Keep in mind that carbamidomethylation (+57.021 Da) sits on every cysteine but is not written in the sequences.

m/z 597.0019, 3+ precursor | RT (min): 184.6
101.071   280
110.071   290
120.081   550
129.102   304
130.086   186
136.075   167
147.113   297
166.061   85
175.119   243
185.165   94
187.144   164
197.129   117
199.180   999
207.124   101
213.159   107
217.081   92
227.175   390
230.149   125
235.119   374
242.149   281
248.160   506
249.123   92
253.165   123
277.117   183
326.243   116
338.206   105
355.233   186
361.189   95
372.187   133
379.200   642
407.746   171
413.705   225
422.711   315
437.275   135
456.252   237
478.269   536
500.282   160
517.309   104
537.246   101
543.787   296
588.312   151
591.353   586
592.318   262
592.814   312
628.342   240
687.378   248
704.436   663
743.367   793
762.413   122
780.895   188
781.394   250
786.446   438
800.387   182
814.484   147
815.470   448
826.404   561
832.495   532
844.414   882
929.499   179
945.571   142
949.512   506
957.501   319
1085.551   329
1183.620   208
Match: LRETQDTLQLLVMTK [near certain]
PTMs: none; Precursor mass error: +1.3 ppm; Matched intensity: 67%; Bond coverage: 11 of 14; Taxon: Homo sapiens; Order not fixed by the main ion series: L1-T4
Assigned peaks:
y1: 147.113
y2: 248.160
y3: 379.200
y4: 478.269
y5: 591.353
y6: 704.436
y7: 832.495
y8: 945.571
b4: 500.282
b5: 628.342
b6: 743.367
b6++: 372.187
b7: 844.414
b7++: 422.711
b8: 957.501
b9: 1085.551
y1-H2O: 129.102
y1-NH3: 130.086
y2-H2O: 230.149
y3-H2O: 361.189
y7-H2O: 814.484
y7-NH3: 815.470
y7-H2O++: 407.746
b2-NH3: 253.165
b7-H2O: 826.404
b7-H2O++: 413.705
b13-H2O++: 762.413
a8: 929.499
int LV-CO: 185.165
int LL-CO: 199.180
int LV: 213.159
int DT: 217.081
int LL: 227.175
int LQ: 242.149
int LLV: 326.243
int LQL: 355.233
imm Q: 101.071

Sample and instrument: The sample was obtained from Homo sapiens. Recorded for this sample: material: ejaculated spermatozoa. Proteolysis: trypsin. Fragmentation was done with HCD.